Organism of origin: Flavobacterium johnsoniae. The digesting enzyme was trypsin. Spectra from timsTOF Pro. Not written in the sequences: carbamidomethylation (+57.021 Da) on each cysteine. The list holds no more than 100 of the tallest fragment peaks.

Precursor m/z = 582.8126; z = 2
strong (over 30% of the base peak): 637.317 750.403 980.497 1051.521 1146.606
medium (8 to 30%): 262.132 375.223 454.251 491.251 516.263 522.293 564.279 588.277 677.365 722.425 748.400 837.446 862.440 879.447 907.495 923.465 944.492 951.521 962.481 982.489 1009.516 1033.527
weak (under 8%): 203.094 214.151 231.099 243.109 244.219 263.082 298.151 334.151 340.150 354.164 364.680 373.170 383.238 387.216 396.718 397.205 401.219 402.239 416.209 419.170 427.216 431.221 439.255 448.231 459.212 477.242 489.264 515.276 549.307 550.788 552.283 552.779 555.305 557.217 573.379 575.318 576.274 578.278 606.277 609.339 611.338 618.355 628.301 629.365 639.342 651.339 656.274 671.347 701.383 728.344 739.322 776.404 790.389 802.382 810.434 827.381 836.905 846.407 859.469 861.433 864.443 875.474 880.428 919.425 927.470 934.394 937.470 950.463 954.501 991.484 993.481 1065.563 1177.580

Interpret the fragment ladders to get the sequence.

The neutral mass of the precursor (m/z 582.8126, 2+) is 1163.611 Da.

y ladder, read from the C-terminal end, beginning with water plus a proton (19.018):
y ion 375.223: +356.205 = residues left unassigned
y ion 522.293: +147.070 = F
y ion 637.317: +115.024 = D
y ion 750.403: +113.086 = L/I
y ion 879.447: +129.044 = E
y ion 980.497: +101.050 = T
y ion 1051.521: +71.024 = A
MH+ exceeds the last y ion by 113.10, corresponding to L/I

Together the steps give LATELDF[gap 356.205], with each open stretch written as its mass. Leu and Ile weigh the same, so both are written L.

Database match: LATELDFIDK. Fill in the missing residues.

IDK weighs 356.206, for the gap of 356.205.
The whole peptide comes to 1163.607 Da, against 1163.611 measured.

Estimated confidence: 99%
Fragment annotation: 231.099 (int. TE), 375.223 (y3), 397.205 (b4-H2O), 431.221 (y7-H2O^2), 522.293 (y4), 637.317 (y5), 750.403 (y6), 790.389 (b7), 861.433 (y7-H2O), 879.447 (y7), 962.481 (y8-H2O), 980.497 (y8), 1033.527 (y9-H2O), 1051.521 (y9)
Likely also present: GVFNAISGSWK (2+, m/z 583.30): 477.242 (y4), 564.279 (y5), 677.365 (y6), 748.400 (y7), 862.440 (y8)